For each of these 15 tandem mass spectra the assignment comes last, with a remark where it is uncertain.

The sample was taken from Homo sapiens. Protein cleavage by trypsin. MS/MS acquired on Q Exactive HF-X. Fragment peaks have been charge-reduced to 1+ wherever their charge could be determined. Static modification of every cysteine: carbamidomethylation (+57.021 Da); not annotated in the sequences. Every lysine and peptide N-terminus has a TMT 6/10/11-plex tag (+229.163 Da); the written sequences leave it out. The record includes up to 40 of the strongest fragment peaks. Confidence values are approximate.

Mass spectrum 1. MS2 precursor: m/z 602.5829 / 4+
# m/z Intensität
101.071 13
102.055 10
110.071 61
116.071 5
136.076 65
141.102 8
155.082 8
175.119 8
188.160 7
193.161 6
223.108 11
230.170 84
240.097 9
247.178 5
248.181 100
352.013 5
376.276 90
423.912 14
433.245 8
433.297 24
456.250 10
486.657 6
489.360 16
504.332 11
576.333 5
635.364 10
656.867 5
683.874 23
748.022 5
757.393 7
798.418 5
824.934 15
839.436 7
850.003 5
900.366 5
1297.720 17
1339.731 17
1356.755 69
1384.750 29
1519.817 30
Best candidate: RTPGRPTSSQSYEQNIK
Probability correct: 0.90
Modifications: only the fixed ones | Mass error: +0.2 ppm | Bond coverage: 5 of 16 | Neutral mass: 2406.302 Da
Interpreted peaks: [(101.071, "imm(Q)"), (102.055, "imm(E)"), (136.076, "imm(Y)"), (230.170, "cleaved tag"), (376.276, "y1"), (433.245, "b10 3+"), (489.360, "y2"), (576.333, "b9-H2O 2+"), (683.874, "b11-H2O 2+"), (757.393, "y11 2+"), (1297.720, "b10"), (1356.755, "a11"), (1384.750, "b11")]

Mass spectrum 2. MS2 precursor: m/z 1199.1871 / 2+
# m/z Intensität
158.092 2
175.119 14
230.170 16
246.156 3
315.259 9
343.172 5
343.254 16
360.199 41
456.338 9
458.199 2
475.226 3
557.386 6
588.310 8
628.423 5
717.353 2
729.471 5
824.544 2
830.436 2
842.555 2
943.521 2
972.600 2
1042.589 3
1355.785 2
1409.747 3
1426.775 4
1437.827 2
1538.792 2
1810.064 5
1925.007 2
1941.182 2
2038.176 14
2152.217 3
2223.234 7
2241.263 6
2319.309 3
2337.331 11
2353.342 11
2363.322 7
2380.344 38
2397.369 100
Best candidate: ILTATIENNRVILEIDNAR
Probability correct: 0.99
Modifications: only the fixed ones | Mass error: +0.3 ppm | Bond coverage: 16 of 18 | Neutral mass: 2396.360 Da
Interpreted peaks: [(158.092, "y1-NH3"), (175.119, "y1"), (230.170, "cleaved tag"), (246.156, "y2"), (315.259, "a1"), (343.172, "y3-NH3"), (343.254, "b1"), (360.199, "y3"), (456.338, "b2"), (458.199, "y4-NH3"), (475.226, "y4"), (557.386, "b3"), (588.310, "y5"), (628.423, "b4"), (717.353, "y6"), (729.471, "b5"), (824.544, "b6-H2O"), (830.436, "y7"), (842.555, "b6"), (943.521, "y8"), (1042.589, "y9"), (1355.785, "b10"), (1409.747, "y12-NH3"), (1426.775, "y12"), (1437.827, "b11-NH3"), (1538.792, "y13-NH3"), (1810.064, "b14"), (1925.007, "y17-NH3"), (2038.176, "b16"), (2152.217, "b17"), (2397.369, "precursor")]

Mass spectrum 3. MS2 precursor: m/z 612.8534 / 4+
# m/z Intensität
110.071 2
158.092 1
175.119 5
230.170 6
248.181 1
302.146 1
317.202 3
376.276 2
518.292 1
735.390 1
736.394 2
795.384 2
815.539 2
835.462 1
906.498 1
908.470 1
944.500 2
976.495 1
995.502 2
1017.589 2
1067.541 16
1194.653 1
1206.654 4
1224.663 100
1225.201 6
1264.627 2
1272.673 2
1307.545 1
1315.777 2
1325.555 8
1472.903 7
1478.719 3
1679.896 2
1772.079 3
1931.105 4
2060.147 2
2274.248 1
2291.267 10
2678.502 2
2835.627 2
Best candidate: IKDKQGDITEDETIR
Probability correct: 0.90
Modifications: only the fixed ones | Mass error: +0.2 ppm | Bond coverage: 5 of 14 | Neutral mass: 2447.384 Da
Interpreted peaks: [(158.092, "y1-NH3"), (175.119, "y1"), (230.170, "cleaved tag"), (518.292, "y4"), (815.539, "b3"), (976.495, "y8"), (1472.903, "b7"), (1931.105, "b11"), (2060.147, "b12")]

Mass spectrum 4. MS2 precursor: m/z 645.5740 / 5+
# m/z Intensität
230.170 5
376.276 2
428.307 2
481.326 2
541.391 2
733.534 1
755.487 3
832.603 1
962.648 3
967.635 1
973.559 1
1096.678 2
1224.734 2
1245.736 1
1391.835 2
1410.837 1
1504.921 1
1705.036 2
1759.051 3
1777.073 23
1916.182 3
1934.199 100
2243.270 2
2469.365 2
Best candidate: VVIVDPETNKEMSVQEAYKK
Probability correct: 0.90
Modifications: only the fixed ones | Mass error: -0.3 ppm | Bond coverage: 10 of 19 | Neutral mass: 3222.834 Da
Interpreted peaks: [(230.170, "cleaved tag"), (376.276, "y1"), (428.307, "b2"), (541.391, "b3"), (733.534, "y2"), (755.487, "b5"), (967.635, "y4"), (1096.678, "y5"), (1224.734, "y6"), (1410.837, "y8"), (2243.270, "y13"), (2469.365, "y15")]

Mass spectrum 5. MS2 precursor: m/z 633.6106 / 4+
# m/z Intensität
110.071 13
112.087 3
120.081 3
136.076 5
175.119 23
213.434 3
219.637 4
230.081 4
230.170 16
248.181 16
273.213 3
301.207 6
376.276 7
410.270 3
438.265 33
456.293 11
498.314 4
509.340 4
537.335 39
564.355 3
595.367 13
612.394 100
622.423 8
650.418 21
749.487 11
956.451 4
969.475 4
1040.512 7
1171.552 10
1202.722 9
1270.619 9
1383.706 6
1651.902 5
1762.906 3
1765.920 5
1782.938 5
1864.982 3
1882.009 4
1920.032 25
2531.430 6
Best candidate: AHVIVMAATNRPNSIDPALRR
Probability correct: 0.90
Modifications: only the fixed ones | Mass error: +0.6 ppm | Bond coverage: 8 of 20 | Neutral mass: 2530.413 Da
Interpreted peaks: [(110.071, "imm(H)"), (112.087, "imm(R-NH3)"), (175.119, "y1"), (219.637, "b2 2+"), (230.170, "cleaved tag"), (273.213, "a1"), (301.207, "b1"), (410.270, "a2"), (438.265, "b2"), (498.314, "y4-NH3"), (509.340, "a3"), (537.335, "b3"), (595.367, "y5-NH3"), (612.394, "y5"), (622.423, "a4"), (650.418, "b4"), (749.487, "b5"), (1651.902, "y15"), (1765.920, "y16-NH3"), (1782.938, "y16"), (1864.982, "y17-NH3"), (1882.009, "y17"), (1920.032, "b16"), (2531.430, "precursor")]

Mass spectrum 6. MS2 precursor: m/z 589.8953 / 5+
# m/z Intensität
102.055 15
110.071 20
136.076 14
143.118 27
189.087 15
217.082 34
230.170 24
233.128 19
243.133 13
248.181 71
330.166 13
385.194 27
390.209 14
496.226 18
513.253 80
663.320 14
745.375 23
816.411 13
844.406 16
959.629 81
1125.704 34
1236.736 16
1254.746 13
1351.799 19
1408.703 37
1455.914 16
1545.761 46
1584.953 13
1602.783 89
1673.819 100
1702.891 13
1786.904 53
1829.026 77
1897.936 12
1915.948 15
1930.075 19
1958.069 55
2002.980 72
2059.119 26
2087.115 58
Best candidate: NNRQPYAVSELAGHQTSAESWGTGR
Probability correct: 0.60
Lower-ranked matches: other, 0.40
Neutral mass: 2944.440 Da
Interpreted peaks: [(102.055, "imm(E)"), (110.071, "imm(H)"), (136.076, "imm(Y)"), (230.170, "cleaved tag"), (390.209, "y4"), (663.320, "y6")]

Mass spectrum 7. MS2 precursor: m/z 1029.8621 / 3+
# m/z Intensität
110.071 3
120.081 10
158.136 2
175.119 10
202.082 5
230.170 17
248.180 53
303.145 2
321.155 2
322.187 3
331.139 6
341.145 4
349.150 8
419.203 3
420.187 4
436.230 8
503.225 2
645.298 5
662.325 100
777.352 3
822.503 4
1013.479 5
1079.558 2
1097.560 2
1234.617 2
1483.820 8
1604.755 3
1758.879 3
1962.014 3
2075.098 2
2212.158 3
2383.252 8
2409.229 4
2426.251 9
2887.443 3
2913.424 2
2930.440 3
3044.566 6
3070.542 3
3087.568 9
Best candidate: GTFSQLSELHCDKLHVDPENFR
Probability correct: 0.99
Modifications: only the fixed ones | Mass error: -0.2 ppm | Bond coverage: 11 of 21 | Neutral mass: 3086.564 Da
Interpreted peaks: [(110.071, "imm(H)"), (120.081, "imm(F)"), (175.119, "y1"), (230.170, "cleaved tag"), (322.187, "y2"), (341.145, "internal PEN"), (419.203, "y3-NH3"), (436.230, "y3"), (645.298, "y5-NH3"), (662.325, "y5"), (777.352, "y6"), (1013.479, "y8"), (1079.558, "b8"), (1483.820, "y10"), (1604.755, "b12"), (1758.879, "y12"), (1962.014, "b13"), (2075.098, "b14"), (2212.158, "b15"), (2409.229, "b17-NH3"), (2426.251, "b17"), (3087.568, "precursor")]

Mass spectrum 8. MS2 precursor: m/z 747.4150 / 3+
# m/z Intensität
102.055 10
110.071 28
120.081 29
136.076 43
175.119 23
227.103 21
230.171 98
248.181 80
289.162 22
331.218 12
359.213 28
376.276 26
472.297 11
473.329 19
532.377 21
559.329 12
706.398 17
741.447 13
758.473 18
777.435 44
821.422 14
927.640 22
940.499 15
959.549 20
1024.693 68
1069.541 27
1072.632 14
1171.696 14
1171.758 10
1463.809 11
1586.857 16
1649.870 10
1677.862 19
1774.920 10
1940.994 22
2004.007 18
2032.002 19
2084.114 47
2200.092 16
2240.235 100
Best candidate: EISFAYEVLSNPEKR
Probability correct: 0.99
Modifications: only the fixed ones | Mass error: -1.0 ppm | Bond coverage: 12 of 14 | Neutral mass: 2239.223 Da
Interpreted peaks: [(102.055, "imm(E)"), (120.081, "imm(F)"), (136.076, "imm(Y)"), (175.119, "y1"), (230.171, "cleaved tag"), (359.213, "b1"), (472.297, "b2"), (532.377, "y2"), (559.329, "b3"), (706.398, "b4"), (741.447, "y4-NH3"), (758.473, "y4"), (777.435, "b5"), (940.499, "b6"), (959.549, "y6"), (1069.541, "b7"), (1072.632, "y7"), (1171.696, "y8"), (1463.809, "y10"), (2240.235, "precursor")]

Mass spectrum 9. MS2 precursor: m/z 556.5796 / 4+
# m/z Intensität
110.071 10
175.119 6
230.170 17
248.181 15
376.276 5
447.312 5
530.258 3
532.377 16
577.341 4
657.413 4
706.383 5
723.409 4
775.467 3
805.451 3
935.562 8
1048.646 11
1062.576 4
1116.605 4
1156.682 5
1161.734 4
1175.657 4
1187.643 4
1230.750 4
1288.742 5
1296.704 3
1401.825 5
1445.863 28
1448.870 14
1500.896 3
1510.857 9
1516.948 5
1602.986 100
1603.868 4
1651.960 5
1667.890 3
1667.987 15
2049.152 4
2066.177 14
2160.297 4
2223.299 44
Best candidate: ARHEVLLISAEQDKR
Probability correct: 0.99
Modifications: only the fixed ones | Mass error: -0.4 ppm | Bond coverage: 8 of 14 | Neutral mass: 2222.289 Da
Interpreted peaks: [(110.071, "imm(H)"), (175.119, "y1"), (230.170, "cleaved tag"), (532.377, "y2"), (577.341, "b3-NH3"), (706.383, "b4-NH3"), (723.409, "b4"), (775.467, "y4"), (805.451, "b5-NH3"), (935.562, "b6"), (1048.646, "b7"), (1062.576, "y7"), (1161.734, "b8"), (1175.657, "y8"), (1230.750, "b9-H2O"), (1288.742, "y9"), (1401.825, "y10"), (1500.896, "y11"), (2223.299, "precursor")]

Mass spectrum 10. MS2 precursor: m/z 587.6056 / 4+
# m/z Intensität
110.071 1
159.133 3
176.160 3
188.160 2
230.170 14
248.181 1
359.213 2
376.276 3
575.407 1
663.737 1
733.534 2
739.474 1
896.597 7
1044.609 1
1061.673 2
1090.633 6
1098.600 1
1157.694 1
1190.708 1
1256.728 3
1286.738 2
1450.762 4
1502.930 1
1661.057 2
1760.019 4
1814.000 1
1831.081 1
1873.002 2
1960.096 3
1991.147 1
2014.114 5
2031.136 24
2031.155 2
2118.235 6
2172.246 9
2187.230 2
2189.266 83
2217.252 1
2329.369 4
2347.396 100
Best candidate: EAQEKLEQAEKK
Probability correct: 0.90
Modifications: only the fixed ones | Mass error: +0.1 ppm | Bond coverage: 7 of 11 | Neutral mass: 2346.393 Da
Interpreted peaks: [(230.170, "cleaved tag"), (359.213, "b1"), (376.276, "y1"), (663.737, "y11 3+"), (733.534, "y2"), (1044.609, "b5"), (1061.673, "y5"), (1157.694, "b6"), (1190.708, "y6"), (1286.738, "b7"), (1661.057, "y8"), (2347.396, "precursor")]

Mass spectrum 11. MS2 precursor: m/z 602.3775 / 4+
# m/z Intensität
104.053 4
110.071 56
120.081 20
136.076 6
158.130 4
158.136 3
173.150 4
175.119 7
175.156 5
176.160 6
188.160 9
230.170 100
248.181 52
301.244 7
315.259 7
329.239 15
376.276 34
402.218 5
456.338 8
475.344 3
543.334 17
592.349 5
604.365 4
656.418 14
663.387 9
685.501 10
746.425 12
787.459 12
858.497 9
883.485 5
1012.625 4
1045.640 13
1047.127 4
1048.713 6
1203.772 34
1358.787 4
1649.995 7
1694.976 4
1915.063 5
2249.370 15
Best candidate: LLVGNKCDLTTKK
Probability correct: 0.90
Modifications: only the fixed ones | Mass error: -1.8 ppm | Bond coverage: 3 of 12 | Neutral mass: 2405.481 Da
Interpreted peaks: [(230.170, "cleaved tag"), (315.259, "a1"), (376.276, "y1"), (456.338, "b2"), (1048.713, "y5"), (1358.787, "b8")]

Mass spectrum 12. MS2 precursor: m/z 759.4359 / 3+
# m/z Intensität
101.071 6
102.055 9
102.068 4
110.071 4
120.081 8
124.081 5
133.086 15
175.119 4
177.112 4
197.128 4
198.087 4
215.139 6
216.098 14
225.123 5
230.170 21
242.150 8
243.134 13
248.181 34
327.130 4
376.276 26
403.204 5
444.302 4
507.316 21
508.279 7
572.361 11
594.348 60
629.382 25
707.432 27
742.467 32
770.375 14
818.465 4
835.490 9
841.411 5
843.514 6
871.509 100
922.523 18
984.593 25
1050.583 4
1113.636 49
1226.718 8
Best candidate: TLQGLEIELQSQLSMK
Probability correct: 0.70
Lower-ranked matches: TIQGLEIELQSQLSMK, 0.25
Leucine and isoleucine cannot be told apart here.
Neutral mass: 2275.286 Da
Interpreted peaks under the best match: [(101.071, "imm(Q)"), (102.055, "imm(E)"), (198.087, "internal QS-H2O"), (215.139, "internal LE-CO"), (216.098, "internal QS"), (225.123, "internal LE-H2O"), (230.170, "cleaved tag"), (242.150, "internal LQ"), (243.134, "internal LE"), (376.276, "y1"), (444.302, "b2"), (507.316, "y2"), (572.361, "b3"), (594.348, "y3"), (629.382, "b4"), (707.432, "y4"), (742.467, "b5"), (818.465, "y5-NH3"), (835.490, "y5"), (843.514, "a6"), (871.509, "b6"), (922.523, "y6"), (984.593, "b7"), (1050.583, "y7"), (1113.636, "b8"), (1226.718, "b9")]

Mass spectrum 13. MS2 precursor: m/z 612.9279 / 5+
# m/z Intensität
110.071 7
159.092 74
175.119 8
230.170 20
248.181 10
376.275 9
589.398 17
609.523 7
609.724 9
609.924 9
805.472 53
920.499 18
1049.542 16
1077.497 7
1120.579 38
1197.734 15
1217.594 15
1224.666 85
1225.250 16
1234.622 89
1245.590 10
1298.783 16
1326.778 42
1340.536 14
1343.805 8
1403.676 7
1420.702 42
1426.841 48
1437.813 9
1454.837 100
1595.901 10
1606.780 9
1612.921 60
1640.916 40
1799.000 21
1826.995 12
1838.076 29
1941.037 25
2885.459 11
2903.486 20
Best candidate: IRDKPEEQWWNAEDSEGKR
Probability correct: 0.99
Modifications: only the fixed ones | Mass error: -0.1 ppm | Bond coverage: 11 of 18 | Neutral mass: 3059.603 Da
Interpreted peaks: [(159.092, "imm(W)"), (175.119, "y1"), (230.170, "cleaved tag"), (589.398, "y3"), (609.523, "precursor-NH3 5+"), (609.724, "precursor-NH3 5+ 13C"), (609.924, "precursor-NH3 5+ 13C2"), (805.472, "y5"), (920.499, "y6"), (1049.542, "y7"), (1120.579, "y8"), (1197.734, "b6"), (1217.594, "y9-NH3"), (1234.622, "y9"), (1298.783, "a7"), (1326.778, "b7"), (1403.676, "y10-NH3"), (1420.702, "y10"), (1426.841, "a8"), (1437.813, "b8-NH3"), (1454.837, "b8"), (1606.780, "y11"), (1612.921, "a9"), (1640.916, "b9"), (1799.000, "a10"), (1826.995, "b10"), (1941.037, "b11")]

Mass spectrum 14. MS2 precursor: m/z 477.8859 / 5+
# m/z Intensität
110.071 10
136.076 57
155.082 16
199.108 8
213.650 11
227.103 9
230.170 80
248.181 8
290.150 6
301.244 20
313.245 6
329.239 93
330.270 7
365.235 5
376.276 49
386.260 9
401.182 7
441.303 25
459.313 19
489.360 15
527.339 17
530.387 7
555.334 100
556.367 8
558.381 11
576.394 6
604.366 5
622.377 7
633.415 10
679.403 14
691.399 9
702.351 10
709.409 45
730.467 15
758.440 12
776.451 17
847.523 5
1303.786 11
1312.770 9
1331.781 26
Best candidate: VPEPGYTKVPEPGSIK
Probability correct: 0.99
Modifications: only the fixed ones | Mass error: +0.3 ppm | Bond coverage: 8 of 15 | Neutral mass: 2384.393 Da
Interpreted peaks: [(136.076, "imm(Y)"), (155.082, "internal PG"), (199.108, "internal PE-CO"), (227.103, "internal PE"), (230.170, "cleaved tag"), (301.244, "a1"), (329.239, "b1"), (376.276, "y1"), (441.303, "internal TK-H2O"), (459.313, "internal TK"), (489.360, "y2"), (527.339, "a3"), (555.334, "b3"), (558.381, "y3-H2O"), (576.394, "y3"), (604.366, "internal YTK-H2O"), (622.377, "internal YTK"), (633.415, "y4"), (679.403, "internal GYTK"), (691.399, "b5-H2O"), (709.409, "b5"), (730.467, "y5"), (776.451, "internal PGYTK"), (1312.770, "b8-H2O")]

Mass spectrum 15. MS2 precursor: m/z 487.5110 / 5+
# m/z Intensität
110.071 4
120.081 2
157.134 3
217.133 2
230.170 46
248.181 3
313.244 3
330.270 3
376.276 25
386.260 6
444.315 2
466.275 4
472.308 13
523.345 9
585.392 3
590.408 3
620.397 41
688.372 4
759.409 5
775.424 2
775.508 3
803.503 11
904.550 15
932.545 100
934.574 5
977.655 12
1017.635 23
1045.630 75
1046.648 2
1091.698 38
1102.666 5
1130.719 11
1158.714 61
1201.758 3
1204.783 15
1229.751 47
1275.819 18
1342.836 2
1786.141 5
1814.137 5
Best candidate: SKEEILAINKPFK
Probability correct: 0.99
Modifications: only the fixed ones | Mass error: +0.3 ppm | Bond coverage: 10 of 12 | Neutral mass: 2432.519 Da
Interpreted peaks: [(120.081, "imm(F)"), (230.170, "cleaved tag"), (376.276, "y1"), (444.315, "internal NK-CO"), (472.308, "internal NK"), (523.345, "y2"), (585.392, "internal INK"), (620.397, "y3"), (775.508, "a3"), (803.503, "b3"), (904.550, "a4"), (932.545, "b4"), (977.655, "y4"), (1017.635, "a5"), (1045.630, "b5"), (1091.698, "y5"), (1130.719, "a6"), (1158.714, "b6"), (1201.758, "a7"), (1204.783, "y6"), (1229.751, "b7"), (1275.819, "y7"), (1342.836, "b8"), (1786.141, "a10"), (1814.137, "b10")]